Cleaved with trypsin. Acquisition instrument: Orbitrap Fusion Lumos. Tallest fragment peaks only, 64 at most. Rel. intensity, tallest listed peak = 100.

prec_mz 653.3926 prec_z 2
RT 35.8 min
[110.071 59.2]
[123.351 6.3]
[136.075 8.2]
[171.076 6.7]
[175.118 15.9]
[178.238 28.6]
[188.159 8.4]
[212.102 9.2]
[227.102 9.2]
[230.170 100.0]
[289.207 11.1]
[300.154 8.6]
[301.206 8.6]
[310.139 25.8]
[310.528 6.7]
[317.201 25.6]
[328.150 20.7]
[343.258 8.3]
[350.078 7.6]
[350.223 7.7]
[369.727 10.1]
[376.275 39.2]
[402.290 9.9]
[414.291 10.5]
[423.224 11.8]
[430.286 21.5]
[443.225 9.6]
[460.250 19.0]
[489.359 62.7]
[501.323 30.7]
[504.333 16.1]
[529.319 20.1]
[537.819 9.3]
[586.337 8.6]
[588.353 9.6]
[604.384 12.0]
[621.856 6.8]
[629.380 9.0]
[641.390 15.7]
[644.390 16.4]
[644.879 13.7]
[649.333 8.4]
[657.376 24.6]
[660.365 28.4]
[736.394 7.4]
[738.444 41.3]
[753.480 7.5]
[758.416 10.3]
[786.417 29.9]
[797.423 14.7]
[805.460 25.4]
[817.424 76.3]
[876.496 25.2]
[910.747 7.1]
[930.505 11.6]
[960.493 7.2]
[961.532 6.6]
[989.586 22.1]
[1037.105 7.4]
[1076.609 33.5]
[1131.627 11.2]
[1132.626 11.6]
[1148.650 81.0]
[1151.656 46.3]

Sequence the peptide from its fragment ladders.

The neutral mass is 1304.771 Da for the 2+ precursor at m/z 653.3926.

Stepping through the y ions from the C-terminus, beginning from water plus a proton (19.018):
y1 376.275: +357.257 = K(+229.16)
y2 489.359: +113.084 = L/I
y3 604.384: +115.025 = D
y5 805.460: +201.076 = tentatively N + S, order unknown
y6 876.496: +71.036 = A
y7 989.586: +113.090 = L/I
Difference between MH+ and the last y ion: 316.19 = S with the terminal +229.16

b series read N-terminus first; origin at a proton (1.007):
b1 317.201: +316.194 = S with the terminal +229.16
b2 430.286: +113.085 = L/I
b3 501.323: +71.037 = A
b4 588.353: +87.030 = S
b6 817.424: +229.071 = tentatively D + N, order unknown
b7 930.505: +113.081 = L/I
MH+ - H2O - last b ion: 357.26 = K(+229.16)

Between the cleavages of b 588.353 and y 604.384, by the precursor mass: 114.05 = N

So the match is [TMT6plex]-SLASNDLK[TMT6plex], and its mass works out to 1304.771 Da. Caveat: nothing in these steps tells L from I.

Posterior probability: 99%
Peak assignments: 230.170 [whole tag] | 289.207 [a1] | 317.201 [b1] | 376.275 [y1] | 402.290 [a2] | 430.286 [b2] | 489.359 [y2] | 501.323 [b3] | 588.353 [b4] | 604.384 [y3] | 644.390 [prec-H2O++] | 644.879 [prec-NH3++] | 805.460 [y5] | 817.424 [b6] | 876.496 [y6] | 930.505 [b7] | 989.586 [y7]